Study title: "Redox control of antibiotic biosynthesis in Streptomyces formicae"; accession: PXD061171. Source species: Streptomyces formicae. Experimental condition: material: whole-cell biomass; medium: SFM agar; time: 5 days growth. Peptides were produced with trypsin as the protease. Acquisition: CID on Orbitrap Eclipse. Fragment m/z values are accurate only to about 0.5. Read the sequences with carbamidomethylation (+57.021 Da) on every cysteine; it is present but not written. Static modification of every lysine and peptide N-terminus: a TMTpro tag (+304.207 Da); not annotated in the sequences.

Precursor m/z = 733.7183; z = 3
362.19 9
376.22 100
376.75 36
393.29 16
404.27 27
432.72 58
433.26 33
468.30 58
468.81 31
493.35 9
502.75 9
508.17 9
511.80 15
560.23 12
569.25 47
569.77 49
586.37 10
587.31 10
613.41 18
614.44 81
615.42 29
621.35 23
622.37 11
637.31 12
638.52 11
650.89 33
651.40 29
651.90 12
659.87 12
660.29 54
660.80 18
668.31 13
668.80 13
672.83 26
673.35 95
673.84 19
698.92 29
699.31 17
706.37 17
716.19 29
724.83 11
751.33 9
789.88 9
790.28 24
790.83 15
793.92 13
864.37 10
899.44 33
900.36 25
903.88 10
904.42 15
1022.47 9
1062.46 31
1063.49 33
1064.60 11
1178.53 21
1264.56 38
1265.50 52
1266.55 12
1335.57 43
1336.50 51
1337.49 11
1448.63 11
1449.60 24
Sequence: VPLHLASDYYDLDAFR
Match confidence: 99%
Mods: only the fixed ones | Calculated monoisotopic mass: 2198.1333 Da | Mass error: -0.1 ppm | Share of listed intensity explained: 45% | Protein match: Methyltransferase domain-containing protein (KY5_4293, A0A291QC79) | Location: 21-36 | Protein's organism: Streptomyces formicae | Order taken from the database: P2-L3, Y10-D11, A14-R16
Interpreted peaks:
362.19 9 ?
376.22 100 a1 or b4++
376.75 36 ?
393.29 16 y3
404.27 27 b1
432.72 58 b5++
433.26 33 ?
468.30 58 b6++
468.81 31 ?
493.35 9 ?
502.75 9 ?
508.17 9 y4
511.80 15 b7++
560.23 12 ?
569.25 47 ?
569.77 49 b8++
586.37 10 a3
587.31 10 ?
613.41 18 ?
614.44 81 b3
615.42 29 b3 isotope
621.35 23 y5
622.37 11 y5 isotope
637.31 12 ?
638.52 11 ?
650.89 33 b9++
651.40 29 ?
651.90 12 ?
659.87 12 ?
660.29 54 ?
660.80 18 ?
668.31 13 y11++
668.80 13 ?
672.83 26 ?
673.35 95 ?
673.84 19 ?
698.92 29 ?
699.31 17 ?
706.37 17 ?
716.19 29 ?
724.83 11 y12++
751.33 9 b4
789.88 9 ?
790.28 24 b11++
790.83 15 ?
793.92 13 ?
864.37 10 ?
899.44 33 y7
900.36 25 ?
903.88 10 ?
904.42 15 b13++
1022.47 9 ?
1062.46 31 y8
1063.49 33 ?
1064.60 11 ?
1178.53 21 ?
1264.56 38 y10
1265.50 52 ?
1266.55 12 ?
1335.57 43 y11
1336.50 51 ?
1337.49 11 ?
1448.63 11 y12
1449.60 24 ?